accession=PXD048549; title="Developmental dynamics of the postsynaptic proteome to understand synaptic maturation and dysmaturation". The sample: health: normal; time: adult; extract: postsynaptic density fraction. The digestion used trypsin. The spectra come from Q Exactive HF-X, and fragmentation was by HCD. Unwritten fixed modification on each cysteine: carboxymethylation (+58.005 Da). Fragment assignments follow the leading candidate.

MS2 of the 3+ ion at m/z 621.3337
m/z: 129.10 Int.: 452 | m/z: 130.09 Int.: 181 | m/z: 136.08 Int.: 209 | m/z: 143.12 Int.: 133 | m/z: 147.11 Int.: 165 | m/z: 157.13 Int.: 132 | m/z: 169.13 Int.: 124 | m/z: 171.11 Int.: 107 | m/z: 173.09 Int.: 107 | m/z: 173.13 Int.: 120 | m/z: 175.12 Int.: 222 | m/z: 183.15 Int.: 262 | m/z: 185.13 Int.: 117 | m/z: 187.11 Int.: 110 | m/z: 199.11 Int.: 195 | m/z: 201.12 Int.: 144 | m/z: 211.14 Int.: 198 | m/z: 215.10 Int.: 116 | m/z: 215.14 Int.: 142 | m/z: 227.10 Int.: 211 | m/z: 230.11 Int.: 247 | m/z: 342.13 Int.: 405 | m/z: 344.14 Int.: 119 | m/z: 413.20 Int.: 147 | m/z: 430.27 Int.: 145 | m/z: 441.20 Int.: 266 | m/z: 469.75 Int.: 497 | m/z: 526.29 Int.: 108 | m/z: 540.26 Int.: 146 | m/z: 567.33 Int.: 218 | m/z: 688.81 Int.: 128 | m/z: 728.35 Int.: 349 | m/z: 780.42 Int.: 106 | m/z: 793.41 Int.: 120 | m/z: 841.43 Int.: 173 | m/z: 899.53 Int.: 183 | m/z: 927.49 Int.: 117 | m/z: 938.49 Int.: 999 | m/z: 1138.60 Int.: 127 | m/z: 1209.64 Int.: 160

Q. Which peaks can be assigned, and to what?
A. VA-CO internal (143.12); AL-CO internal (157.13); VA internal (171.11); SL-CO internal (173.13); y1 (175.12); a2 (183.15); AL internal (185.13); DV-CO internal (187.11); PE-CO internal (199.11); SL internal (201.12); b2 (211.14); DV internal (215.10); PE internal (227.10); PED internal (342.13); EDV internal (344.14); y4 (430.27); PEDV internal (441.20); y8²⁺ (469.75); y9²⁺ (526.29); PEDVV internal (540.26); y5 (567.33); y6 (728.35); b8-H2O (793.41); y7 (841.43); y8 (938.49); y10 (1138.60); y11 (1209.64)

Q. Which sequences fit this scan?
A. {"IPEDVVASLPLCHAALR": 0.99}

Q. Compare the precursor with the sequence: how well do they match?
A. Against the calculated m/z of 621.3329, the error is +1.3 ppm.

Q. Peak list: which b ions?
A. b2.

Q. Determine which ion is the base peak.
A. The signal at m/z 938.49 corresponds to y8, namely the last 8 residues (PLCHAALR), charge 1+.

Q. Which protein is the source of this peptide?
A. Nesprin-1 (Syne1, Q6ZWR6, Mus musculus), residues 5696 to 5712; it is shared, with other genes numbering 1.